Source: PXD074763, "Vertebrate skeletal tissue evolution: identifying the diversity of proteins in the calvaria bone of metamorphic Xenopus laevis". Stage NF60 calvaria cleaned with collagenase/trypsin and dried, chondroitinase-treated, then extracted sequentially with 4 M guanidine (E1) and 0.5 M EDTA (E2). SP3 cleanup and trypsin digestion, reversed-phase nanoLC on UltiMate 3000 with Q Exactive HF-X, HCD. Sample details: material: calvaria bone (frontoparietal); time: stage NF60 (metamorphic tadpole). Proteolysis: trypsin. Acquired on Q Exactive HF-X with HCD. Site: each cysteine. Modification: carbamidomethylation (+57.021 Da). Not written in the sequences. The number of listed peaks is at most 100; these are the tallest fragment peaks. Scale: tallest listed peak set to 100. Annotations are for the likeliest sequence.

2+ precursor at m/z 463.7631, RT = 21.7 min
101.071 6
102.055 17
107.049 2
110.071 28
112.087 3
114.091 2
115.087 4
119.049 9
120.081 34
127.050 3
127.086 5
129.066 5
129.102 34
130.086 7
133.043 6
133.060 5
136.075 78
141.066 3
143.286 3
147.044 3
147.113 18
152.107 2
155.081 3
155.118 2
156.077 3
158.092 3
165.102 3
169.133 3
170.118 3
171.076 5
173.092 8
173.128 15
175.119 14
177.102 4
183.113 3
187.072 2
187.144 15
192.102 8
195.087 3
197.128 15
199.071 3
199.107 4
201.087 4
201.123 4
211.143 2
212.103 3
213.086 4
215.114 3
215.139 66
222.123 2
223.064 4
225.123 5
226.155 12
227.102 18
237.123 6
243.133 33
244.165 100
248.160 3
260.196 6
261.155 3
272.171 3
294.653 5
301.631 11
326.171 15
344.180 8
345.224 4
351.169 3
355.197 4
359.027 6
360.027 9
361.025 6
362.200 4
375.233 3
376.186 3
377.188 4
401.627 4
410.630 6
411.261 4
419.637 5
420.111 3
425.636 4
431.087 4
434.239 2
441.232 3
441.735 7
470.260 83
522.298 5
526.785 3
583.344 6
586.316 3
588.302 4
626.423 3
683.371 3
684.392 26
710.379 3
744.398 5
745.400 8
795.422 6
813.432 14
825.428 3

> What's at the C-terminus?
It is lysine (K).

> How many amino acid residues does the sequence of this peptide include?
8 amino acid residues.

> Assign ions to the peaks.
147.11: y1
244.17: y2
470.26: y4
583.34: y5
684.39: y6
813.43: y7
243.13: b2
344.18: b3
129.10: y1-H2O
130.09: y1-NH3
226.16: y2-H2O
355.20: y3-H2O
795.42: y7-H2O
225.12: b2-H2O
326.17: b3-H2O
215.14: a2
199.11: internal-PE-CO
211.14: internal-IP
227.10: internal-PE
441.23: internal-ETIP
102.06: imm(E)

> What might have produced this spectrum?
* LETIPEPK 0.99

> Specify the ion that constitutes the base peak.
mz=244.165; ion=y2; description=the last 2 residues (PK), charge 1+

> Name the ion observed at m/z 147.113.
m/z 147.113 = y1; the last residue (K), charge 1+.

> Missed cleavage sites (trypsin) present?
Zero.

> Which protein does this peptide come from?
MGC64292 protein (MGC64292, Q7ZWR8), residues 340 to 347 (other genes whose proteins hold it: 1).